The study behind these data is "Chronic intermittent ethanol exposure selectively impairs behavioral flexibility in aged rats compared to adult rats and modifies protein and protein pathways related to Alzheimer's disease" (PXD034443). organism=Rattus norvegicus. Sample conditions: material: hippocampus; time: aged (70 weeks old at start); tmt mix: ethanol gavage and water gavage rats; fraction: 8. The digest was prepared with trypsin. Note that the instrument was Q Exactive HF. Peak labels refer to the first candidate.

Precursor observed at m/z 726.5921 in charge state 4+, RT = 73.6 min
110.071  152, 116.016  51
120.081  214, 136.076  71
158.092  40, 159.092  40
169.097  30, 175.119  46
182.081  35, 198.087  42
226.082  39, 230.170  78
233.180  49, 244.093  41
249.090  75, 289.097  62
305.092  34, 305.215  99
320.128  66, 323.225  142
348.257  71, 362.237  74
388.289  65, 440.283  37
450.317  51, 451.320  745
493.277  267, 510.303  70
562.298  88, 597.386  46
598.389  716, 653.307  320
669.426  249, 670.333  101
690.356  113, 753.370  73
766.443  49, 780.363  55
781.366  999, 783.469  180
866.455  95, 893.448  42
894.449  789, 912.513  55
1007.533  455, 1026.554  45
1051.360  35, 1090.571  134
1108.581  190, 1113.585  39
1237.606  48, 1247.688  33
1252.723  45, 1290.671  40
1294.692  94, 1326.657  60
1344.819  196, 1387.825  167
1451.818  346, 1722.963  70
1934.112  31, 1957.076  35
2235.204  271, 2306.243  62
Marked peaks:
* 451.320 = y1
* 598.389 = y2
* 669.426 = y3
* 783.469 = y4
* 912.513 = y5
* 1026.554 = y6
* 1113.585 = y7
* 362.237 = b1
* 493.277 = b2
* 653.307 = b3
* 781.366 = b4
* 894.449 = b5
* 1007.533 = b6
* 1108.581 = b7
* 1326.657 = b9
* 766.443 = y4-NH3
* 1090.571 = b7-H2O
* 1237.606 = b8-H2O
* 753.370 = a4
* 866.455 = a5
* 226.082 = internal NE-H2O
* 244.093 = internal NE
* 249.090 = internal TM[Oxidation]
* 289.097 = internal C[Carbamidomethyl]Q
* 305.092 = internal C[Carbamidomethyl]GS
* 320.128 = internal TM[Oxidation]A
* 120.081 = imm(F)
* 305.215 = whole tag
Top candidate: [TMTpro]-GMC[Carbamidomethyl]QLITM[Oxidation]AC[Carbamidomethyl]GSC[Carbamidomethyl]SNENAFK[TMTpro] - firm
Formula: C106[13C]14H197N29[15N]4O39S5
Calculated mass: 2902.3401 Da
Mass error: -0.3 ppm
Backbone bonds with an ion: 15 of 19
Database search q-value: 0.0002
From protein: 4-aminobutyrate aminotransferase, mitochondrial (Abat, P50554)
Protein positions: 154-173
Measured neutral mass: 2902.339 Da